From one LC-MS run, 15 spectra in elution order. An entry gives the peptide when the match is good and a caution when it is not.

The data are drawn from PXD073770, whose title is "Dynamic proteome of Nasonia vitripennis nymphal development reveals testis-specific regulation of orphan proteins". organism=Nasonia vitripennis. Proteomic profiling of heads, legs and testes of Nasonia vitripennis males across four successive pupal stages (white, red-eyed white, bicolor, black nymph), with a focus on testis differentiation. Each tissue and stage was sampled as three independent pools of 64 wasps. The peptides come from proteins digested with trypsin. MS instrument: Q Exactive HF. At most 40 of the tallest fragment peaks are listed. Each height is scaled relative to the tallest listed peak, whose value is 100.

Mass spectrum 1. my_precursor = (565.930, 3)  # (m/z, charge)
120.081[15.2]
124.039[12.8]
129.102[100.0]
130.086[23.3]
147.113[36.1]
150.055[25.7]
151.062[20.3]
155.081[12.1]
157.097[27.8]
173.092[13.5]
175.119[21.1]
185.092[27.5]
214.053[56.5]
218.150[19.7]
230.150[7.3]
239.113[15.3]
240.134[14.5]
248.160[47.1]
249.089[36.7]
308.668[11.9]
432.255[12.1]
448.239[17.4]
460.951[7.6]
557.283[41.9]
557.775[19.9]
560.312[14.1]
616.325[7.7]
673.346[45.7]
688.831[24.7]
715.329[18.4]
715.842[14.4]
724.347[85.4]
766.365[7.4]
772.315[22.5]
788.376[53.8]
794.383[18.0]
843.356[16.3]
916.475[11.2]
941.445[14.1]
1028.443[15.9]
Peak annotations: nothing assigned
Proposed peptide: unassigned

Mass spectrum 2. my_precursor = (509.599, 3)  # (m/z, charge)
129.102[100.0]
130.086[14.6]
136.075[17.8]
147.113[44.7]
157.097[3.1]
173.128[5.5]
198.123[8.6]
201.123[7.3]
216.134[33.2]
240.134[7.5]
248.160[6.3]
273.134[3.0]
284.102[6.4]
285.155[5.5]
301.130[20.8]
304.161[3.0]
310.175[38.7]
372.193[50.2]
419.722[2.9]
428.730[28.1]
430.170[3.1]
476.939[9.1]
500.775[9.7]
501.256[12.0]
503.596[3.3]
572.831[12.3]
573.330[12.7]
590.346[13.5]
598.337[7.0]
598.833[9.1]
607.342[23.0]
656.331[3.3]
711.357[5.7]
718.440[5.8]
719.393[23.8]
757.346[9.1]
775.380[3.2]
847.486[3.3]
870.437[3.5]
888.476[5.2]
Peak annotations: nothing assigned
Proposed peptide: no reliable match

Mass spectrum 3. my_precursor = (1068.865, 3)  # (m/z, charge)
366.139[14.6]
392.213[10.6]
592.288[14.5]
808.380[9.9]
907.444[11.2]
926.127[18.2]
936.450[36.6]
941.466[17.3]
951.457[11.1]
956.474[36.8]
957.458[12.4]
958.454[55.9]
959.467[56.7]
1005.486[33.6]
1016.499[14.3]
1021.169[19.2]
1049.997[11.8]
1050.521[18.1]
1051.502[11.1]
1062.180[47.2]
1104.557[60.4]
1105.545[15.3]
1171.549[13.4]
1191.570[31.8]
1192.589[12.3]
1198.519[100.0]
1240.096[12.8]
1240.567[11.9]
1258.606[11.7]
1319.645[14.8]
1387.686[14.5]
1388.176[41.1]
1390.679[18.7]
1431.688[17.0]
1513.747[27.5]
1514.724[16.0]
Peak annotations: nothing assigned
Proposed peptide: none found

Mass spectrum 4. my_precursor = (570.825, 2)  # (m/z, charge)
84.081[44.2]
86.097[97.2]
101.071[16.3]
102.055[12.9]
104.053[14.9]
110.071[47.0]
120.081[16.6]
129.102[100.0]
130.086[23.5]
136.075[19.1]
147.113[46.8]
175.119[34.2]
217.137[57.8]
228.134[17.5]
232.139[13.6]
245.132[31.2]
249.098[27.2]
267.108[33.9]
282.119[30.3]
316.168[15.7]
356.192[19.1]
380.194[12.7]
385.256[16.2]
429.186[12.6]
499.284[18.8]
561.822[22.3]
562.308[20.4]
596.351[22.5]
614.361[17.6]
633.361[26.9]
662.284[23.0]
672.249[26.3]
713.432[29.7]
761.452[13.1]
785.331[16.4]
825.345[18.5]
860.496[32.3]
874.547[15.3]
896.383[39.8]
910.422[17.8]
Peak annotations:
ion	m/z
imm(K-NH3)	84.081
imm(L/I)	86.097
a1	102.055
imm(H)	110.071
imm(F)	120.081
y1-H2O	129.102
y1-NH3	130.086
y1	147.113
b2-H2O	249.098
b2	267.108
b3	380.194
precursor-H2O++	561.822
precursor-NH3++	562.308
y5	633.361
y6	761.452
y7	874.547
Proposed peptide: EHLKPEFIK
Confidence: 60%
Also possible: HELKLEMLK, probability 5%
Another sequence also explains some of the peaks.
Apparently also in the isolation window: MLAYSNGGDGR [z=2] - y1 175.119, y2 232.139, b2 245.132, b3 316.168, y7 662.284, y8 825.345, y9 896.383

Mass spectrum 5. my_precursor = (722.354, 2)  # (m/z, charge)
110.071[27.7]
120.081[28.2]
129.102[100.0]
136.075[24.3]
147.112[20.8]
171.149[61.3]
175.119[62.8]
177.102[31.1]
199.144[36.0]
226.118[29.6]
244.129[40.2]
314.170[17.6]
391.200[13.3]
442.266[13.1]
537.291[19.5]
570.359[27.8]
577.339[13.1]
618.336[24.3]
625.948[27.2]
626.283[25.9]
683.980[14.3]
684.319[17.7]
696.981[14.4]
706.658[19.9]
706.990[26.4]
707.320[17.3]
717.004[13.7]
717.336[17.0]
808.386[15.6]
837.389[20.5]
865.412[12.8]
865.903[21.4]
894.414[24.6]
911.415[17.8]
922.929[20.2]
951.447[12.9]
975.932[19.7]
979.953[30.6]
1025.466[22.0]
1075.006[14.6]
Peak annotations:
ion	m/z
imm(H)	110.071
y1	175.119
b11-H2O++	626.283
Proposed peptide: KVTDDEHM[+15.9949]PSLR
Confidence: 25%
Also possible: none

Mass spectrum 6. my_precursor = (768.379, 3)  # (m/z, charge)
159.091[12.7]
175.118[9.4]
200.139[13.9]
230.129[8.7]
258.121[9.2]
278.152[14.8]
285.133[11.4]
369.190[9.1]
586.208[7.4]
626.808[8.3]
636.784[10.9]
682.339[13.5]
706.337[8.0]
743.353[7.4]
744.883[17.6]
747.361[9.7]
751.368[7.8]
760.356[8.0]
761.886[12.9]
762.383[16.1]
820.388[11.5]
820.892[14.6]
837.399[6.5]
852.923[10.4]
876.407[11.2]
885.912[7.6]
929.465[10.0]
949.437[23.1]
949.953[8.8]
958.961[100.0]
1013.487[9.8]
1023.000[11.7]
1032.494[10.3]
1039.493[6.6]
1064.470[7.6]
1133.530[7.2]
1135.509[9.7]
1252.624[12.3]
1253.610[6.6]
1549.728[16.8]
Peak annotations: nothing assigned
Proposed peptide: unknown

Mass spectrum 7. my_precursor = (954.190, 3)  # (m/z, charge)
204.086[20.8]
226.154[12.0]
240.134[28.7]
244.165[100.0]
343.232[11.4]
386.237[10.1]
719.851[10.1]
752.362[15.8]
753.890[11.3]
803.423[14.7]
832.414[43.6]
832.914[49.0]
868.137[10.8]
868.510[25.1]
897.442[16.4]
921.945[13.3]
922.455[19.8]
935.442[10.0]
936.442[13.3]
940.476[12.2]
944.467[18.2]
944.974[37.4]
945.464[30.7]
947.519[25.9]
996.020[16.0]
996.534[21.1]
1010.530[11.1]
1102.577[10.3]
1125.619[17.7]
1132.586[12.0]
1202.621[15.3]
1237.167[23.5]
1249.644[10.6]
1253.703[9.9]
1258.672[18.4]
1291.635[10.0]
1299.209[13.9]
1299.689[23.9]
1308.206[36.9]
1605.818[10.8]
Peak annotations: nothing assigned
Proposed peptide: unknown

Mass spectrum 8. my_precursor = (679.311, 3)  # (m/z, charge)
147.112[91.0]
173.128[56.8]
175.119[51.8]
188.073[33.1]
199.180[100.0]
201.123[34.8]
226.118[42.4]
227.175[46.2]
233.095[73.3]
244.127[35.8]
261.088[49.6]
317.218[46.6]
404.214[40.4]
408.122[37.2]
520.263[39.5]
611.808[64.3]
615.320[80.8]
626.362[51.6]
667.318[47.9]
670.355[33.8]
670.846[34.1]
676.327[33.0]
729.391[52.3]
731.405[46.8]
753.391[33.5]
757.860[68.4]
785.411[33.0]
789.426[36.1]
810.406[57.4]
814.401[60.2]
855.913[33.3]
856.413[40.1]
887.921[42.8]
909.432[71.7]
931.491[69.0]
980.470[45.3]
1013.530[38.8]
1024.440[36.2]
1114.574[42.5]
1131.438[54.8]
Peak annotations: nothing assigned
Proposed peptide: none found

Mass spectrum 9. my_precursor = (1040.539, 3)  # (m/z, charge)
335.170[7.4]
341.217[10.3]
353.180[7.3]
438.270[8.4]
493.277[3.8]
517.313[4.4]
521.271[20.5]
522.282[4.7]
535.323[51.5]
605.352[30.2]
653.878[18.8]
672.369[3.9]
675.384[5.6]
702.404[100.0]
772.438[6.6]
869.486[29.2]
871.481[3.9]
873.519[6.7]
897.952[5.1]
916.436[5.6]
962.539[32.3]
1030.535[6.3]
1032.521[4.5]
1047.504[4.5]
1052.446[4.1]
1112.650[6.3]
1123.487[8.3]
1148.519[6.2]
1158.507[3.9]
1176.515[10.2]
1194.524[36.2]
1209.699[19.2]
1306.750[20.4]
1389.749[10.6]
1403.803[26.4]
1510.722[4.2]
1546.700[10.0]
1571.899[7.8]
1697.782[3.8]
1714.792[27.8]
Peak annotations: nothing assigned
Proposed peptide: none found
Part of the spectrum fits: DYKDDGSTVAAAPPSAPAPPPPAAPAAVPPPPK [z=3] - y3 341.217, y4 438.270, y5 535.323, y9 873.519, y12 1112.650, b11 1123.487, b12 1194.524, y13 1209.699, y14 1306.750, y15 1403.803, b16 1546.700, y17 1571.899, b18 1714.792

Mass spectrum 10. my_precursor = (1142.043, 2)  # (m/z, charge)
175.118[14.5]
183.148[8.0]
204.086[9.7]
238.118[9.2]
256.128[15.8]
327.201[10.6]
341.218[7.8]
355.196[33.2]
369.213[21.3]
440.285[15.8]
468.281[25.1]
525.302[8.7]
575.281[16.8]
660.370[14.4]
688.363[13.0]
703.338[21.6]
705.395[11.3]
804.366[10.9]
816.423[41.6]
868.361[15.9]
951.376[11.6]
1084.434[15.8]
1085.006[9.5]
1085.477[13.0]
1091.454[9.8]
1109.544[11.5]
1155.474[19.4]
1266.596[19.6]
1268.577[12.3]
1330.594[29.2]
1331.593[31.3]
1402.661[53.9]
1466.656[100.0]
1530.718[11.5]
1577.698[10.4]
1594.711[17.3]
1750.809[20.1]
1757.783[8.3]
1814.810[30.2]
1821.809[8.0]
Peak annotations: nothing assigned
Proposed peptide: none found
Part of the spectrum fits: IPSAVGYQPTLATDM[+15.9949]GTMQER [z=2] - y1 175.118, b4 369.213, b5 468.281, b6 525.302, b7 688.363, b8 816.423, y7 868.361, y9 1084.434, y10 1155.474, y13 1466.656, y14 1594.711, y15 1757.783, y16 1814.810

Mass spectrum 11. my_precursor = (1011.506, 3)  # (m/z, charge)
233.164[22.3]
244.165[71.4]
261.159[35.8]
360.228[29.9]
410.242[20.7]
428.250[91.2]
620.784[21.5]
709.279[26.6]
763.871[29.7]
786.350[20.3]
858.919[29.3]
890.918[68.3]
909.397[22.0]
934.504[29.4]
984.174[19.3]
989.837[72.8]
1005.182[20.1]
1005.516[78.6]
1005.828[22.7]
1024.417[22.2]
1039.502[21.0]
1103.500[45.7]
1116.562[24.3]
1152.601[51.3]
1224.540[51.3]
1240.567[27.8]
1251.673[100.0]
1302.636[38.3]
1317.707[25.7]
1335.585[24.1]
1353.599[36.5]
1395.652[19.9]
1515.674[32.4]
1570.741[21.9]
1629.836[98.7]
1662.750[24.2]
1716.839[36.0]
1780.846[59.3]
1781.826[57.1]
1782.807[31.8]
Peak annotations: nothing assigned
Proposed peptide: unassigned

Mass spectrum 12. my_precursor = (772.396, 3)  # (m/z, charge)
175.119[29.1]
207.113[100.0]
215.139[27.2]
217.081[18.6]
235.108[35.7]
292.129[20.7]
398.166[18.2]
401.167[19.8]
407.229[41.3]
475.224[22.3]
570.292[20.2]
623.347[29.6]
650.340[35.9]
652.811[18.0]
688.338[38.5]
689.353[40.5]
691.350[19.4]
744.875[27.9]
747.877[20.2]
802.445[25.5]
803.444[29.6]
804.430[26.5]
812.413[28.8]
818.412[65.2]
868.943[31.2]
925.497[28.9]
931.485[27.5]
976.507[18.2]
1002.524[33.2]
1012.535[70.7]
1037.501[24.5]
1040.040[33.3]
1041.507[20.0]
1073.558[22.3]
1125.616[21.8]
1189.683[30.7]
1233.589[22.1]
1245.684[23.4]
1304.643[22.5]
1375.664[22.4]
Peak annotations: nothing assigned
Proposed peptide: unknown

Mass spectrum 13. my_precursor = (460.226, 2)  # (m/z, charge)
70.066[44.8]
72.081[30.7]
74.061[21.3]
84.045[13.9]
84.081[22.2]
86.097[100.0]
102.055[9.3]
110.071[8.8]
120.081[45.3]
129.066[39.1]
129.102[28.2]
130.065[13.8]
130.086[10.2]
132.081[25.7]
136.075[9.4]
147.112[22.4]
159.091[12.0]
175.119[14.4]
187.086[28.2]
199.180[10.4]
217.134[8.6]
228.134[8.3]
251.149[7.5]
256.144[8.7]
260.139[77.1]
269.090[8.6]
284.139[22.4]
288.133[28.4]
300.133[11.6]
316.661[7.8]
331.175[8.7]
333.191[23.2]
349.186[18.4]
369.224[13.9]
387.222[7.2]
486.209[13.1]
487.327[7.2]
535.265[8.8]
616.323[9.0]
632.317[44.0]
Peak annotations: nothing assigned
Proposed peptide: unassigned

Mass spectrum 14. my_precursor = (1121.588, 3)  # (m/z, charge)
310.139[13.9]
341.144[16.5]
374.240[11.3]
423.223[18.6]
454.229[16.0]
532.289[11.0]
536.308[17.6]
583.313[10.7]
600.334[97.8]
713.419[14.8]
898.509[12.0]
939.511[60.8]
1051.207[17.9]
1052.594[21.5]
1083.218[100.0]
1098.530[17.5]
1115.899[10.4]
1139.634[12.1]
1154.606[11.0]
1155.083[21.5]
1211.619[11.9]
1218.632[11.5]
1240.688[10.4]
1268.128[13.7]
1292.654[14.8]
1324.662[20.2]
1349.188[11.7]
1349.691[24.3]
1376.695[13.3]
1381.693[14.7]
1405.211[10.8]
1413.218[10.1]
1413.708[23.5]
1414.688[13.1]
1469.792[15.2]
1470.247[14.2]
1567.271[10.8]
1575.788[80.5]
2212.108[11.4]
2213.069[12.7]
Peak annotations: nothing assigned
Proposed peptide: unassigned

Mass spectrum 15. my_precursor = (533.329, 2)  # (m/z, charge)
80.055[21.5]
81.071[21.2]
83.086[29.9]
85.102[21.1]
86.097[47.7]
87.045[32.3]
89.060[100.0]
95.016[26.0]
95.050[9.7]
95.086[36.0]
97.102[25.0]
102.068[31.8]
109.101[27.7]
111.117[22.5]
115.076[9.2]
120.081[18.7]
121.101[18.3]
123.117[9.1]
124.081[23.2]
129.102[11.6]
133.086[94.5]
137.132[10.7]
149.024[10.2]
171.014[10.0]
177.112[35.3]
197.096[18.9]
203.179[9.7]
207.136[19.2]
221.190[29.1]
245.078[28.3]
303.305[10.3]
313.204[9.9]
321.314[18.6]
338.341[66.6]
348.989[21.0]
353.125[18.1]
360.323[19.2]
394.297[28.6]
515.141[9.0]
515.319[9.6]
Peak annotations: nothing assigned
Proposed peptide: unassigned